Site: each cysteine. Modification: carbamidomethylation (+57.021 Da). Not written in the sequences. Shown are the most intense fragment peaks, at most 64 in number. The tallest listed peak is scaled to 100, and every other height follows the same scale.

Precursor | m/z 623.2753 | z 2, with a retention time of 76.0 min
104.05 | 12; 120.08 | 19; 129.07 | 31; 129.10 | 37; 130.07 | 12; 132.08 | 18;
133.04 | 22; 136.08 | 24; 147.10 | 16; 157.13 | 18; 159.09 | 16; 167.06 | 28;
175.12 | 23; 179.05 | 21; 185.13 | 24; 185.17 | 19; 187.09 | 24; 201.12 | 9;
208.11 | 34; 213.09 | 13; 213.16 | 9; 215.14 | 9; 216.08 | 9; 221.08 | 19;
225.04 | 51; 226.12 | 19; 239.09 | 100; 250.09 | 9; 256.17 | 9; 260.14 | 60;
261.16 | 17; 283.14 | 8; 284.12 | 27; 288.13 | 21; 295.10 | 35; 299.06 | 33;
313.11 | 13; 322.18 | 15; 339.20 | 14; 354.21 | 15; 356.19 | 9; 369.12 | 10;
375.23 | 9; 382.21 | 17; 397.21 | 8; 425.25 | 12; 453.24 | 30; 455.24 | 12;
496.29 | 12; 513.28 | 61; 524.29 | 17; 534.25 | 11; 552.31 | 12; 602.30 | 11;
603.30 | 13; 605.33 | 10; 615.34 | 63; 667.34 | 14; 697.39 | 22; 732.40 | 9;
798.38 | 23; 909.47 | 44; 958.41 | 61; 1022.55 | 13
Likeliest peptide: TWCMYEVTR (99%)
Modified residues: only the fixed ones
Chemical formula: C54H80N14O16S2
Theoretical neutral mass: 1244.5318 Da
Error: +3.4 ppm
Explained intensity: 20%
Backbone bonds with an ion: 5 of 8
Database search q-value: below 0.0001
From protein: Uncharacterized protein (CHLRE_16g656200v5, A0A2K3CT72)
Measured neutral mass: 1244.536 Da
Annotation: 104.05 M immonium, 133.04 C(cam) immonium, 136.08 Y immonium, 159.09 W immonium, 175.12 y1, 260.14 a2, 288.13 b2, 375.23 y3, 667.34 y5, 798.38 y6, 958.41 y7

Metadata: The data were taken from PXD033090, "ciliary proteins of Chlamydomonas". Species sampled: Chlamydomonas reinhardtii. Conditions of this sample: strain: 21gr (CC-1690, mt+); genotype: wild type; material: cilia. Digestion protease: trypsin. Peptides were fragmented with HCD and the spectra were recorded on Q Exactive HF.